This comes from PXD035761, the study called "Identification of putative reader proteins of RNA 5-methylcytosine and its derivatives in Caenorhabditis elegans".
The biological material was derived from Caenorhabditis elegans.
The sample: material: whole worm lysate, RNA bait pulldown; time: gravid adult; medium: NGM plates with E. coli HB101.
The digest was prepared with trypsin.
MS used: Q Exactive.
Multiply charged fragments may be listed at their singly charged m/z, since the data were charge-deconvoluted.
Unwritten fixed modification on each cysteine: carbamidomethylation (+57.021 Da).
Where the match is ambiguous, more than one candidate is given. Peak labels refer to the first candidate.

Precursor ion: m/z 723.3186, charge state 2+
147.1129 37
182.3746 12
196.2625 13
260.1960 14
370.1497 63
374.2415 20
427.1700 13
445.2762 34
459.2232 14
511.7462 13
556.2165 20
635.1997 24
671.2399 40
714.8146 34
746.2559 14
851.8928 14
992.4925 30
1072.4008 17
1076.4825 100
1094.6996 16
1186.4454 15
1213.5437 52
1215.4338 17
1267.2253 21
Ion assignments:
- 147.1129: y1
- 260.1960: y2
- 370.1497: b3
- 374.2415: y3
- 427.1700: b4
- 445.2762: y4
- 556.2165: b5
- 671.2399: b6
- 714.8146: precursor-NH3^2
- 1072.4008: b10
- 1076.4825: y10
- 1186.4454: b11
- 1213.5437: y11
Top candidate: [Formyl]-GFHGEDQSDANLK (0.90)
PTMs: formylation on the N-terminus
Calculated mass: 1444.6219 Da
Explained intensity: 71%
Backbone bonds with an ion: 9 of 12
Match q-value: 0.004
Protein: Methylcrotonoyl-CoA carboxylase subunit alpha, mitochondrial (mccc-1, O45430)